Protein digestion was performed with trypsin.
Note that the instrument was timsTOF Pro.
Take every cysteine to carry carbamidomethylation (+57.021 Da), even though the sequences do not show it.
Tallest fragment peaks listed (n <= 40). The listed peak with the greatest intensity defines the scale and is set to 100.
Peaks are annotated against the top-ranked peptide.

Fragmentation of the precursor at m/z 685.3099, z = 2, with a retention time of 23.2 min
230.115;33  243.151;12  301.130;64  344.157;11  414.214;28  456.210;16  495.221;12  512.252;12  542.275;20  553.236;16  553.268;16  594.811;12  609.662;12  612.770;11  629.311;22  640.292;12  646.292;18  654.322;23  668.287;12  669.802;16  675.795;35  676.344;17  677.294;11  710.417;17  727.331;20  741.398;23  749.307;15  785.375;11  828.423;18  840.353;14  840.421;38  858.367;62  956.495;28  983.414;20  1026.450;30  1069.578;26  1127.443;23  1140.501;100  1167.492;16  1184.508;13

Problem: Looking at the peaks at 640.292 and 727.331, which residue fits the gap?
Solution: With a residue mass of 87.032, serine (S) matches the gap of 87.039.

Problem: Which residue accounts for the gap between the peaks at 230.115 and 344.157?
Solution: The interval measures 114.042 and matches asparagine (N), residue mass 114.043.

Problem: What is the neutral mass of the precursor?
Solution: Taking the proton mass 1.00728 off the m/z and then multiplying by 2 gives 1368.605 Da.

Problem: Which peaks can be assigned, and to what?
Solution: 230.12 [y2 +PN] | 344.16 [y3 +N] | 512.25 [y5 +PA] | 456.21 [b4] | 553.27 [b5 +P] | 640.29 [b6 +S] | 727.33 [b7 +S] | 858.37 [b8 +M] | 1026.45 [b10 +PA] | 1140.50 [b11 +N] | 495.22 [y5-NH3] | 840.35 [b8-H2O]

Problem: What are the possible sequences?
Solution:
1. KDPDPSSMPANPN (very high)

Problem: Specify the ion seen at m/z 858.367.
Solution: m/z 858.367 is due to b8, that is, the first 8 residues (KDPDPSSM), charge 1+.

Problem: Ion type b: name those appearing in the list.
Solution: b4, b5, b6, b7, b8, b10 and b11.

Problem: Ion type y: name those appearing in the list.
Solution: y2, y3 and y5.